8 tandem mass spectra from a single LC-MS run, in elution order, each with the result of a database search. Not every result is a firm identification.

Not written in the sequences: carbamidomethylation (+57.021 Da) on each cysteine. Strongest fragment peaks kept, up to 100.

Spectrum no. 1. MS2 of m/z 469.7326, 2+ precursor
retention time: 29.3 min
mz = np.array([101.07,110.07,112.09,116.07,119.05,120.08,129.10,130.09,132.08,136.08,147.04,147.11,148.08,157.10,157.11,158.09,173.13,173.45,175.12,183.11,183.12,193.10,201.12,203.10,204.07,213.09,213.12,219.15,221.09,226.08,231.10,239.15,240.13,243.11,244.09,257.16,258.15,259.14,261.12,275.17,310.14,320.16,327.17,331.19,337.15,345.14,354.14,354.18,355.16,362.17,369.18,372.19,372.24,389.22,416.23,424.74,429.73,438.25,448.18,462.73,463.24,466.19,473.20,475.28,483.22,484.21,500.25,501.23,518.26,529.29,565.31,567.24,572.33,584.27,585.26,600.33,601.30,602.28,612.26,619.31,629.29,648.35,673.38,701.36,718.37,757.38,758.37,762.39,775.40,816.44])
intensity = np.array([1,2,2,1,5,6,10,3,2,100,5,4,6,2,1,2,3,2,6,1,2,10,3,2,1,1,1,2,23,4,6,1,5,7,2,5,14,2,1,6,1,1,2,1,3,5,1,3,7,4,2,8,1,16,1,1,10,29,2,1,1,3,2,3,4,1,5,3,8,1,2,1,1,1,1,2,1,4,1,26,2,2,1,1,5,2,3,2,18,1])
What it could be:
1. YGVTENQK [0.99]
Error: +0.1 ppm; Explained intensity: 66%; Bonds covered: 7 of 7; Residues the ladder does not order: none
Assigned peaks: [(101.07, "imm Q"), (129.10, "y1-H2O+"), (130.09, "y1-NH3+"), (136.08, "imm Y"), (147.11, "y1+"), (157.10, "internal GV"), (173.13, "internal VT-CO"), (183.11, "internal VT-H2O"), (193.10, "a2+"), (201.12, "internal VT"), (203.10, "internal TE-CO"), (213.09, "internal TE-H2O"), (221.09, "b2+"), (226.08, "internal EN-H2O"), (231.10, "internal TE"), (243.11, "internal NQ"), (244.09, "internal EN"), (257.16, "y2-H2O+"), (258.15, "y2-NH3+"), (275.17, "y2+"), (320.16, "b3+"), (345.14, "internal TEN"), (372.19, "y3-NH3+"), (389.22, "y3+"), (473.20, "internal TENQ"), (500.25, "y4-H2O+"), (501.23, "y4-NH3+"), (518.26, "y4+"), (601.30, "y5-H2O+"), (602.28, "y5-NH3+"), (619.31, "y5+"), (718.37, "y6+"), (757.38, "y7-H2O+"), (758.37, "y7-NH3+"), (775.40, "y7+")]

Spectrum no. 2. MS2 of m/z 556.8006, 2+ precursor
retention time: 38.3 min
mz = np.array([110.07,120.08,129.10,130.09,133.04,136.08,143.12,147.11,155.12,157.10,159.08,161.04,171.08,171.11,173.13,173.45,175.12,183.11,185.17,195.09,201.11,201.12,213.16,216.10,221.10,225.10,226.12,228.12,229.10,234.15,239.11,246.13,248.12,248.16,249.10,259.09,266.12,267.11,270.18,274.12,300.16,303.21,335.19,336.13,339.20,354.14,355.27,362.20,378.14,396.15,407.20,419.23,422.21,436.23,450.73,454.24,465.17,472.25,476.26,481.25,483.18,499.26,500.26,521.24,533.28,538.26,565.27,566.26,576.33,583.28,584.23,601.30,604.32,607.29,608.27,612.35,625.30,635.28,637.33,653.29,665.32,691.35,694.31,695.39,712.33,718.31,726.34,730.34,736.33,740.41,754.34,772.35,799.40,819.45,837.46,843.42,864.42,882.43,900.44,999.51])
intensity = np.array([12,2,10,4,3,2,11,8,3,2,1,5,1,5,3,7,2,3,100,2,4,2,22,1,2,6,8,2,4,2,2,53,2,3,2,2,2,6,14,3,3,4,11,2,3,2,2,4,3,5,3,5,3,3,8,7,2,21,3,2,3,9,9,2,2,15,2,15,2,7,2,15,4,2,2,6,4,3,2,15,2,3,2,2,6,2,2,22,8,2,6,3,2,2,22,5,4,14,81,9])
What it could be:
1. LVGLEEHSTK [0.99]
Error: -0.6 ppm; Explained intensity: 60%; Bonds covered: 9 of 9; Residues the ladder does not order: none
Assigned peaks: [(110.07, "imm H"), (129.10, "y1-H2O+"), (130.09, "y1-NH3+"), (143.12, "internal GL-CO"), (147.11, "y1+"), (157.10, "internal VG"), (171.11, "internal GL"), (185.17, "a2+"), (213.16, "b2+"), (225.10, "internal HS"), (239.11, "internal EH-CO"), (248.16, "y2+"), (249.10, "internal EH-H2O"), (259.09, "internal EE"), (267.11, "internal EH"), (270.18, "b3+"), (300.16, "internal GLE"), (335.19, "y3+"), (336.13, "internal EHS-H2O"), (354.14, "internal EHS"), (378.14, "internal EEH-H2O"), (396.15, "internal EEH"), (422.21, "y7++"), (450.73, "y8++"), (454.24, "y4-H2O+"), (472.25, "y4+"), (483.18, "internal EEHS"), (500.26, "y9++"), (583.28, "y5-H2O+"), (601.30, "y5+"), (712.33, "y6-H2O+"), (730.34, "y6+"), (843.42, "y7+"), (882.43, "y8-H2O+"), (900.44, "y8+"), (999.51, "y9+")]
Probable co-eluting peptide: CIPQIHGASK (2+, m/z 555.79): y2+ 234.15, b2+ 274.12, y4+ 362.20, y5+ 499.26, y6+ 612.35, y7+ 740.41, y8+ 837.46

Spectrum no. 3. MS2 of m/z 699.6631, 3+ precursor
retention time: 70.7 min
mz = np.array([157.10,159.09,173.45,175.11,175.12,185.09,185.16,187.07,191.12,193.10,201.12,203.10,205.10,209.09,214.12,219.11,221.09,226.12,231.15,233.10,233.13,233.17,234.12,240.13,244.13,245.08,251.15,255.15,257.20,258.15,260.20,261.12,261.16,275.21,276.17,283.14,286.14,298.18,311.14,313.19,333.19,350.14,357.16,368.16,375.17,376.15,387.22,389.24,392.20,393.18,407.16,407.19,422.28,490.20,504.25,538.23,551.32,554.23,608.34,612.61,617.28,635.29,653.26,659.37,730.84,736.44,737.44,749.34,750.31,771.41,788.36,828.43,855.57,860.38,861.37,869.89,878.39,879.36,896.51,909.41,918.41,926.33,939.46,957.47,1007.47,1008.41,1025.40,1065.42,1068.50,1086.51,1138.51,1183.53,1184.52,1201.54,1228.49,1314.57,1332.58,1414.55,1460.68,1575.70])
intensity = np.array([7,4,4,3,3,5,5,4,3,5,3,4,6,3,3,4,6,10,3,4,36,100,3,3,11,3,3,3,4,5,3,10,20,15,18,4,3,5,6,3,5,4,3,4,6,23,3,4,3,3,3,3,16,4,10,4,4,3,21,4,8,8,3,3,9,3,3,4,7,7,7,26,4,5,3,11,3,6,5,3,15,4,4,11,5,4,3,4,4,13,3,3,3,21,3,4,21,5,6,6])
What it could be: unidentified
Seems to contain ions of: FIPYDKMDEEGYGEFKK (3+, m/z 699.33): b2+ 261.16, y2+ 275.21, y3+ 422.28, y4+ 551.32, y5+ 608.34, y6+ 771.41, y7+ 828.43, y8+ 957.47, y9+ 1086.51, y10+ 1201.54, y11+ 1332.58, y12+ 1460.68, y13+ 1575.70

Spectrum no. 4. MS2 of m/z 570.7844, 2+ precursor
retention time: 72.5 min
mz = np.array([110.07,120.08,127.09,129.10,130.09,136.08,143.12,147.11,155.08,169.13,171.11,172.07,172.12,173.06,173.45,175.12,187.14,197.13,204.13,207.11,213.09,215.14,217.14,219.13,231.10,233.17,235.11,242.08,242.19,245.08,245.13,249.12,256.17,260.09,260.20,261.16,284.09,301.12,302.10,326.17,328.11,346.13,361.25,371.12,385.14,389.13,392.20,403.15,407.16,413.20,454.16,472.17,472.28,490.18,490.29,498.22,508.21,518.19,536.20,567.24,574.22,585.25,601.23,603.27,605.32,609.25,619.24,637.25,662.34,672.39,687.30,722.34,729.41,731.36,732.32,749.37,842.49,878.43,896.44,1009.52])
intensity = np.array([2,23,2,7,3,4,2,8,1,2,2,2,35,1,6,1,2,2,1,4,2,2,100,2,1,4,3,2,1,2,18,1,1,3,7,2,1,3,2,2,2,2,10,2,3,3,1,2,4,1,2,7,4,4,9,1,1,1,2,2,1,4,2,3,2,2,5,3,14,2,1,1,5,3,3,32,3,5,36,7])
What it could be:
1. MLFSGDETLK [0.99]
Error: +0.9 ppm; Explained intensity: 72%; Bonds covered: 9 of 9; Residues the ladder does not order: none
Assigned peaks: [(120.08, "imm F"), (129.10, "y1-H2O+"), (130.09, "y1-NH3+"), (147.11, "y1+"), (173.06, "internal GD"), (187.14, "internal TL-CO"), (197.13, "internal TL-H2O"), (207.11, "internal FS-CO"), (213.09, "internal ET-H2O"), (215.14, "internal TL"), (217.14, "a2+"), (231.10, "internal ET"), (233.17, "internal LF-CO"), (235.11, "internal FS"), (242.08, "internal SGD-H2O"), (242.19, "y2-H2O+"), (245.08, "internal DE"), (245.13, "b2+"), (260.09, "internal SGD"), (260.20, "y2+"), (261.16, "internal LF"), (284.09, "internal GDE-H2O"), (302.10, "internal GDE"), (328.11, "internal DET-H2O"), (346.13, "internal DET"), (361.25, "y3+"), (389.13, "internal SGDE"), (392.20, "b3+"), (403.15, "internal GDET"), (407.16, "internal FSGD"), (472.28, "y4-H2O+"), (490.29, "y4+"), (605.32, "y5+"), (662.34, "y6+"), (731.36, "y7-H2O+"), (749.37, "y7+"), (878.43, "y8-H2O+"), (896.44, "y8+"), (1009.52, "y9+")]

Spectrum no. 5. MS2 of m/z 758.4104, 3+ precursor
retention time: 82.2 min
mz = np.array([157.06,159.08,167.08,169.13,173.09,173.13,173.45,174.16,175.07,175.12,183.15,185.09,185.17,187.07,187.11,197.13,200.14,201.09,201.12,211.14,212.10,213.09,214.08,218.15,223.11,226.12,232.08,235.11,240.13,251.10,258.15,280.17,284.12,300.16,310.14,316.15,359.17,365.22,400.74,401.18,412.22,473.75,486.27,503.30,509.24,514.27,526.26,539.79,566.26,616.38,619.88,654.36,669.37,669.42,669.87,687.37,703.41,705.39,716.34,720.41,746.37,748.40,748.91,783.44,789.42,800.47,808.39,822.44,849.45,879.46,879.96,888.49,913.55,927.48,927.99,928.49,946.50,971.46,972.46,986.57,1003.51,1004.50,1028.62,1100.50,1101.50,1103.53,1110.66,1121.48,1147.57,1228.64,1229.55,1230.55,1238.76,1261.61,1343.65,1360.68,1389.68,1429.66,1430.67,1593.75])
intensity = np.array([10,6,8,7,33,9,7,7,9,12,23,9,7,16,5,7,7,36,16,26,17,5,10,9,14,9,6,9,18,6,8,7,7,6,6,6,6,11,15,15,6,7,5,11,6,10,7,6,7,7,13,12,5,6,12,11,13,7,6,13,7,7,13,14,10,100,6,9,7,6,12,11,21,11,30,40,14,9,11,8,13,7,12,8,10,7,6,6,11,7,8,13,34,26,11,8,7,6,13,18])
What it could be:
1. KEPSLSFVDSGNVLPSINNKK [0.99]
Error: +1.3 ppm; Explained intensity: 27%; Bonds covered: 11 of 20; Residues the ladder does not order: K1-E2, P3-F7, S10-G11, N18-K21
Assigned peaks: [(240.13, "b2-H2O+"), (258.15, "b2+"), (400.74, "y7++"), (412.22, "internal PSIN"), (486.27, "y4-NH3+"), (503.30, "y4+"), (526.26, "internal PSINN"), (616.38, "y5+"), (654.36, "internal PSINNK"), (703.41, "y6+"), (783.44, "y7-NH3+"), (789.42, "b7+"), (800.47, "y7+"), (888.49, "b8+"), (913.55, "y8+"), (1003.51, "b9+"), (1147.57, "b11+"), (1261.61, "b12+"), (1343.65, "b13-NH3+"), (1360.68, "b13+")]

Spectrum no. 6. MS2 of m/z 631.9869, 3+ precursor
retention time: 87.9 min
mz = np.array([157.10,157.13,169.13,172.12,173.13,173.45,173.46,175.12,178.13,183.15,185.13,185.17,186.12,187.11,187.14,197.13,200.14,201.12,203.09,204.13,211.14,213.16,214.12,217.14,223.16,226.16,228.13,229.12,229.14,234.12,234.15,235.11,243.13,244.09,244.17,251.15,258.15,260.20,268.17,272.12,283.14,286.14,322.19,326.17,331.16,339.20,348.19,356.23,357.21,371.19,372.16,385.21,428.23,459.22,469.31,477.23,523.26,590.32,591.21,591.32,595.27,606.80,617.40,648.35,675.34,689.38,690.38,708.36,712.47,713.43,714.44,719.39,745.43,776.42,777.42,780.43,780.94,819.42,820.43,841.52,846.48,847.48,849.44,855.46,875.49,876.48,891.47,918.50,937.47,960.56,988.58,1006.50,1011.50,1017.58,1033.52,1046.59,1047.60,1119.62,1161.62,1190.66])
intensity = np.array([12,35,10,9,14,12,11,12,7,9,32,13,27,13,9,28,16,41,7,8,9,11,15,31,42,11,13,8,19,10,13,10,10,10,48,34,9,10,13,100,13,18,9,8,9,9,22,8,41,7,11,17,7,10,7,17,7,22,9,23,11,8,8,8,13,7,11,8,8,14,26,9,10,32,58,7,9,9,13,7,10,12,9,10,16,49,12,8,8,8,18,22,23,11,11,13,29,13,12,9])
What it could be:
1. IAAGDM[Oxidation]EAMFELNKLPK [0.90]
Error: +0.7 ppm; Explained intensity: 11%; Bonds covered: 7 of 16; Residues the ladder does not order: I1-A2, A3-E7, L12-L15, P16-K17
Assigned peaks: [(157.13, "a2+"), (185.13, "b2+"), (226.16, "y2-H2O+"), (244.17, "y2+"), (712.47, "y6+"), (841.52, "y7+"), (988.58, "y8+"), (1119.62, "y9+"), (1190.66, "y10+")]

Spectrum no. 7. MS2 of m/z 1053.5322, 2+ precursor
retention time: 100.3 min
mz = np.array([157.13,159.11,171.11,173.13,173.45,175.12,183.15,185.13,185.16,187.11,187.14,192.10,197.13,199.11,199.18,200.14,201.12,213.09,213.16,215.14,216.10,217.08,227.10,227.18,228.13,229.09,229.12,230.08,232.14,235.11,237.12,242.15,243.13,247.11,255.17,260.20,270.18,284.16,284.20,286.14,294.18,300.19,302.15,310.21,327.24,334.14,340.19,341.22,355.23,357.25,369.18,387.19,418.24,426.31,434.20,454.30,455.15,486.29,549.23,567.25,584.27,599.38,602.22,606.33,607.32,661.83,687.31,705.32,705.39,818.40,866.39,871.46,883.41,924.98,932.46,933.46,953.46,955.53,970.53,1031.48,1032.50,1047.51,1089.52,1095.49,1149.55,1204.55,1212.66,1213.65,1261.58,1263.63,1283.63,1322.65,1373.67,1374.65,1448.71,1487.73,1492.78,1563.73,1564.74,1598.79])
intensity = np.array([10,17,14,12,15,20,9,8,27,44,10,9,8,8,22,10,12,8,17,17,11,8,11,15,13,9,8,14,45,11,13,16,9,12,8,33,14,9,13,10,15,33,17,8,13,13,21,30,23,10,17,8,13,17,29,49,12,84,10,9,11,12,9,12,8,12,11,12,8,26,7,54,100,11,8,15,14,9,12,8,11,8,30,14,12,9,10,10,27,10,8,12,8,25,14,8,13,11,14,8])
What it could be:
1. VLEDDGLLKDDHYWLFK [0.50]
2. another sequence or form [0.50]
Assigned peaks: [(185.16, "a2+"), (213.16, "b2+"), (294.18, "y2+")]

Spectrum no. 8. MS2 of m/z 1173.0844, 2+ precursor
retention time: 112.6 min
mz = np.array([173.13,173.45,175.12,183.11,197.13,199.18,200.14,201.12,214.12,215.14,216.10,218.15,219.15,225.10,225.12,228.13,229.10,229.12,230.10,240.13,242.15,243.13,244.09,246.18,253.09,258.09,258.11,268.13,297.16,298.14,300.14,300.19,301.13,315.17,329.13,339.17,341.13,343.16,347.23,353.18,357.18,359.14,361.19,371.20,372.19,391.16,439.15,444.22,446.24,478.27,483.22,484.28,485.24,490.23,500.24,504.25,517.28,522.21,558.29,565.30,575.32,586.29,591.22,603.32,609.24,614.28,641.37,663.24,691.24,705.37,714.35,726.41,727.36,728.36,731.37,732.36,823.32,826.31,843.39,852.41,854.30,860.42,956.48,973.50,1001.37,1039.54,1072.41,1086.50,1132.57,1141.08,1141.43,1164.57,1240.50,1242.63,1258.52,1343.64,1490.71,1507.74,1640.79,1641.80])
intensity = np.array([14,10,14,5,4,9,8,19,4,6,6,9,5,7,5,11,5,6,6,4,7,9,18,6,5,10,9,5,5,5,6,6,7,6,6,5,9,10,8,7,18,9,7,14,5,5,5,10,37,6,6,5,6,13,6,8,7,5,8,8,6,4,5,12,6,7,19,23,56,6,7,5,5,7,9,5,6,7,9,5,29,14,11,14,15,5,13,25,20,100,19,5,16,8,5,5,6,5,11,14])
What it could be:
1. RVDEILWQAMPWDVM[Oxidation]GGVAR [0.90]
Error: +3.7 ppm; Explained intensity: 23%; Bonds covered: 6 of 19; Residues the ladder does not order: R1-D3, W7-M10, P11-D13, V14-A19
Assigned peaks: [(175.12, "y1+"), (371.20, "b3+"), (483.22, "b4-NH3+"), (500.24, "b4+"), (641.37, "y7-CH4SO+"), (705.37, "y7+"), (726.41, "b6+"), (1086.50, "y10-NH3+"), (1141.08, "parent-CH4SO++"), (1164.57, "parent-NH3++"), (1242.63, "b10+"), (1507.74, "b12-H2O+"), (1640.79, "b13+"), (1641.80, "b13+ M+1")]

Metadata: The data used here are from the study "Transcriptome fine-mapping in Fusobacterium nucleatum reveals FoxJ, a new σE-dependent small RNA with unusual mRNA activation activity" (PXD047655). The biological material was derived from Fusobacterium nucleatum subsp. nucleatum ATCC 23726. Sample conditions: strain: ATCC 23726; material: cells; genome: NZ_CP028109.1. The proteins were cleaved with trypsin. The peptide ions were fragmented by HCD; the mass spectrometer was Orbitrap Fusion.